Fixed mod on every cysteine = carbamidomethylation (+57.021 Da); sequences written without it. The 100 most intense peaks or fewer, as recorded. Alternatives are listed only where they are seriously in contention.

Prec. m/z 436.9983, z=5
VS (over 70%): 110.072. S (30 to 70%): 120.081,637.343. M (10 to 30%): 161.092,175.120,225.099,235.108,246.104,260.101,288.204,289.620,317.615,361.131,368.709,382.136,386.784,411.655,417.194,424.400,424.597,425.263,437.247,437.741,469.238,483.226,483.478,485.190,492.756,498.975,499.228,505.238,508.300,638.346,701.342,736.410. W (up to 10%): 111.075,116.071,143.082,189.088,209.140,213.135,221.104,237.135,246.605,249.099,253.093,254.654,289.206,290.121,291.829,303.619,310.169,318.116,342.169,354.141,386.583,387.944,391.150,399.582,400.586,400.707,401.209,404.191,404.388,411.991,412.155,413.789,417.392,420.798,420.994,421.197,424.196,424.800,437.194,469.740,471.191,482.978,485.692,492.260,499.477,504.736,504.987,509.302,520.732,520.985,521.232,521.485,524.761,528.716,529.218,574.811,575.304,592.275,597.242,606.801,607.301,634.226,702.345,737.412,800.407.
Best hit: TSHEDHDFFQHVEM(+15.99)HLR (confident, 99%)
Molecular formula: C94H133N29O30S
Share of listed intensity explained: 49%
Bond coverage: 10 of 16
Protein match: Splicing factor 3B subunit 3 (SF3B3, Q15393)
Measured neutral mass: 2179.955 Da
Order not fixed by the main ion series: T1-S2, H3-H6, F9-Q10, E13-M14
Assignments:
* 110.072 = imm H
* 111.075 = imm H isotope
* 120.081 = imm F
* 161.092 = a2
* 175.120 = y1
* 189.088 = b2
* 213.135 = y3²⁺
* 288.204 = y2
* 289.206 = y2 isotope
* 342.169 = y5-H2O²⁺
* 354.141 = b6²⁺
* 368.709 = y6-CH4SO²⁺
* 382.136 = int HED
* 400.707 = y6²⁺
* 401.209 = y6²⁺ isotope
* 411.655 = b7²⁺
* 412.155 = b7²⁺ isotope
* 424.196 = parent-CH4SO⁵⁺
* 424.400 = parent-CH4SO⁵⁺ isotope
* 424.597 = parent-CH4SO⁵⁺ 2nd isotope
* 424.800 = parent-CH4SO⁵⁺ 3rd isotope
* 425.263 = y3
* 469.238 = y7²⁺
* 469.740 = y7²⁺ isotope
* 485.190 = b8²⁺
* 485.692 = b8²⁺ isotope
* 508.300 = y4-CH4SO
* 509.302 = y4-CH4SO isotope
* 606.801 = y9²⁺
* 607.301 = y9²⁺ isotope
* 637.343 = y5-CH4SO
* 638.346 = y5-CH4SO isotope
* 701.342 = y5
* 702.345 = y5 isotope
* 736.410 = y6-CH4SO
* 737.412 = y6-CH4SO isotope
* 800.407 = y6

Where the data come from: Biological source: Homo sapiens. Fragmentation = HCD.